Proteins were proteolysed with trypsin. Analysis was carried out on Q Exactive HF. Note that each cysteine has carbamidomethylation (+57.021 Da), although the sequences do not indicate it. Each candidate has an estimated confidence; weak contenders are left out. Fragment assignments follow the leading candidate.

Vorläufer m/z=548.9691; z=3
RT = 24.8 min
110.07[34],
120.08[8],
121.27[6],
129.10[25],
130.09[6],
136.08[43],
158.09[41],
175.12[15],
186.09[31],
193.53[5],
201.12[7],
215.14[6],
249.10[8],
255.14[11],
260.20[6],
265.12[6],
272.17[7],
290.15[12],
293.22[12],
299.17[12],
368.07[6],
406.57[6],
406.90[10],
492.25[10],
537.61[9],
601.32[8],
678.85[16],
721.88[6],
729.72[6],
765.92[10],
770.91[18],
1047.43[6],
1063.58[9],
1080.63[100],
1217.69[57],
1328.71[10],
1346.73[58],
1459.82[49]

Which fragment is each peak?
y1+ 175.12
y2+ 272.17
y9+ 1080.63
y10+ 1217.69
y11+ 1346.73
y12+ 1459.82
y13++ 765.92
b2+ 186.09
b3+ 299.17
y2-NH3+ 255.14
y9-NH3+ 1063.58
y11-H2O+ 1328.71
b12-NH3++ 678.85
a2+ 158.09
imm(H) 110.07

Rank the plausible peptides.
NAIEHPVRTNQIPR
Posterior probability: 99%
Also possible: -

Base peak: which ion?
The ion y9+ accounts for m/z 1080.63: the last 9 residues (PVRTNQIPR), charge 1+.

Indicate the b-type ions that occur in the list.
b2 and b3.